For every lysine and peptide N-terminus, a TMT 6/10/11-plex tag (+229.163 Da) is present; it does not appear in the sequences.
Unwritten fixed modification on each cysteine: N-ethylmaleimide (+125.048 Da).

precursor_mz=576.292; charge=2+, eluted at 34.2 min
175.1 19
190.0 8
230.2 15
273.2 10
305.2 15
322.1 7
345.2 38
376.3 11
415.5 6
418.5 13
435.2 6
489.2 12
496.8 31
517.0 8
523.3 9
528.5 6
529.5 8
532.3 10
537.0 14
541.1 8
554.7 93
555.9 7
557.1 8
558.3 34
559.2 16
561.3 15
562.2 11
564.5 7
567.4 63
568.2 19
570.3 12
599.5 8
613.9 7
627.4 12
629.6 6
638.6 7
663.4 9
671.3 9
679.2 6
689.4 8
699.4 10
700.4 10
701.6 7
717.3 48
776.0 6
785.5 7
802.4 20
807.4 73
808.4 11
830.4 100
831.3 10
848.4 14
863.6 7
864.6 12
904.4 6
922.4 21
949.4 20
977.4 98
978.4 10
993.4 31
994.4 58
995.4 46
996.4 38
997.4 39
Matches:
  DGSCLFR (confidence 98%)
Mods: only the fixed ones
Theoretical neutral mass: 1150.5644 Da
Matched intensity: 43%
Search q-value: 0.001
Species: Mus musculus
Peak annotations: 175.1 (y1) | 305.2 (y2-NH3) | 322.1 (y2) | 345.2 (b1) | 435.2 (y3) | 489.2 (b3) | 567.4 (prec-H2O^2) | 663.4 (y4) | 689.4 (a4) | 717.3 (b4) | 802.4 (a5) | 807.4 (y6) | 808.4 (y6+i) | 830.4 (b5) | 831.3 (b5+i) | 949.4 (a6) | 977.4 (b6) | 978.4 (b6+i)

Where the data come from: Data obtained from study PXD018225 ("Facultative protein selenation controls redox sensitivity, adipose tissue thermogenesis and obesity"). Sample origin: Mus musculus. Enzymatic digestion was performed using trypsin. Mass spectrometer LTQ Orbitrap Velos, fragmentation CID. Fragments were measured at unit resolution, so match them within 0.5 m/z.